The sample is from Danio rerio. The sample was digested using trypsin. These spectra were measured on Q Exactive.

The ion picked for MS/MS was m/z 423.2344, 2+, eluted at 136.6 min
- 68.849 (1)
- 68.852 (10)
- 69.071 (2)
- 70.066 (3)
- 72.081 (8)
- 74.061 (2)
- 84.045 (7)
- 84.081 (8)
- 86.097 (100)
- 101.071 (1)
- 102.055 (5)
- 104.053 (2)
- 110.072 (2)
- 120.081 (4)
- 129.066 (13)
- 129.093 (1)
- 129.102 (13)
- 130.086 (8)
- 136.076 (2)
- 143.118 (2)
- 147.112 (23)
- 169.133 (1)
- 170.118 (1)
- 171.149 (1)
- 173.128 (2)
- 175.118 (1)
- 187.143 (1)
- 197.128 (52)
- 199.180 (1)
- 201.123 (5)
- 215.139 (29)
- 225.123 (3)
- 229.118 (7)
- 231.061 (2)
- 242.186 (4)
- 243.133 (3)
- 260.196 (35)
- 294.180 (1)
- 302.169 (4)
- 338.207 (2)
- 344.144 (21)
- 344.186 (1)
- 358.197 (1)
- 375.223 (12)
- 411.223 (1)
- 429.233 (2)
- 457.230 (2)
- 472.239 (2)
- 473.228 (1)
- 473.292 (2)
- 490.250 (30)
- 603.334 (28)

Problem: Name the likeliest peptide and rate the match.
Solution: EILDDLK
Assignment confidence: 99%

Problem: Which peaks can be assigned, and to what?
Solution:
84.045 Imm-E-H2O
84.081 Imm-K-NH3
86.097 Imm-L/I
102.055 a1
129.102 y1-H2O
130.086 y1-NH3
147.112 y1
201.123 internal-LD-CO
215.139 a2
225.123 b2-H2O
229.118 internal-LD
231.061 internal-DD
242.186 y2-H2O
243.133 b2
260.196 y2
302.169 y5^2
338.207 b3-H2O
344.144 internal-LDD
358.197 y3-NH3
375.223 y3
457.230 internal-ILDD
472.239 y4-H2O
473.228 y4-NH3
490.250 y4
603.334 y5